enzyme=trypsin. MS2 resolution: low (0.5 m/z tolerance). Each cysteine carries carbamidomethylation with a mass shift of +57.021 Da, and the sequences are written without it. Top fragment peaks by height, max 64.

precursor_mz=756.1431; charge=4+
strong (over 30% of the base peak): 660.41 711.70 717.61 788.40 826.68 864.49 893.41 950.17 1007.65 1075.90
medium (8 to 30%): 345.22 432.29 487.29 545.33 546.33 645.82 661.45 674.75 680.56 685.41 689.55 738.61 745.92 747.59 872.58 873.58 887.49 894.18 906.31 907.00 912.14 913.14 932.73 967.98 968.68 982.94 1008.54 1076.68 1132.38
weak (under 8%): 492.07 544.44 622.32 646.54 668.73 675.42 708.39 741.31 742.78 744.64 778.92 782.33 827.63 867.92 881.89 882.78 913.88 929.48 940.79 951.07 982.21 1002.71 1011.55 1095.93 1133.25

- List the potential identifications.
  ANFSHRPERPLTAQEEASQLVDLSGIR (0.99)

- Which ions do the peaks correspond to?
  345.22: y3, 432.29: y4, 544.44: y10++, 545.33: y5, 546.33: y5 M+1, 645.82: b17+++, 660.41: y6, 661.45: y6 M+1, 685.41: a6, 717.61: b19+++, 788.40: b21+++, 826.68: b22+++, 864.49: b23+++, 867.92: b15++, 872.58: y8, 873.58: y8 M+1, 893.41: b24+++, 932.73: b16++, 950.17: b26+++, 967.98: b17++, 1011.55: b18++, 1075.90: b19++, 1132.38: b20++

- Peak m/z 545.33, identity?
  The peak at m/z 545.33 is the ion y5, which here means the last 5 residues (LSGIR), charge 1+.

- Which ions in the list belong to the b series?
  b15, b16, b17, b18, b19, b20, b21, b22, b23, b24 and b26.

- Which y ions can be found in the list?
  y3, y4, y5, y6, y8 and y10.

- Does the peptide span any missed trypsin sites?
  No missed cleavages.